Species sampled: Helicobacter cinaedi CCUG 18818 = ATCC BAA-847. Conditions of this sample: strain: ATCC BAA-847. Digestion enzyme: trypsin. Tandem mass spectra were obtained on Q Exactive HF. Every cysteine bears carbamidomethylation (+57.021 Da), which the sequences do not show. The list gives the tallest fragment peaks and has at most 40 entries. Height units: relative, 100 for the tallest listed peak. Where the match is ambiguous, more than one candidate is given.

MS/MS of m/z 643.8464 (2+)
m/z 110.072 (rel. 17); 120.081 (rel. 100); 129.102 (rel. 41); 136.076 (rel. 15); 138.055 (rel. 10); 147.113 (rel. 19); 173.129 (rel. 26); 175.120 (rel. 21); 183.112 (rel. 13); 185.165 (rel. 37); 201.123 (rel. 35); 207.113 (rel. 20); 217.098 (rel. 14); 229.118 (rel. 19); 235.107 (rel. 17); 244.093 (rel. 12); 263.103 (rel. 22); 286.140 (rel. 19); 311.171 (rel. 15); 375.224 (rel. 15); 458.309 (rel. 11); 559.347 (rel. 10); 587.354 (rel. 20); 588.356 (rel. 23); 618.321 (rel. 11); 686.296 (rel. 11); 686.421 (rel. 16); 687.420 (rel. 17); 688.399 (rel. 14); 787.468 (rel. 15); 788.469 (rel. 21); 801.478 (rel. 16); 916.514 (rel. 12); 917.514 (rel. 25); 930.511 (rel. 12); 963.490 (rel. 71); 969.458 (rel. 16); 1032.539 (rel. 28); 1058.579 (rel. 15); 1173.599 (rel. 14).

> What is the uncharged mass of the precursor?
The m/z less the proton mass (1.00728), all multiplied by 2, is 1285.678 Da.

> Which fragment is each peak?
y1-H2O+ 129.102; y1+ 147.113; a2+ 201.123; b2+ 229.118; internal N[Deamidated]GA 244.093; b3+ 286.140; y3+ 375.224; y5+ 559.347; y7+ 801.478; y8+ 930.511; y10+ 1058.579; y11+ 1173.599

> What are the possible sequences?
IN[Deamidated]GAELEAIVEK [99%]

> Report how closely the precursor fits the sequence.
The m/z calculates to 643.8456, so the error is +1.3 ppm.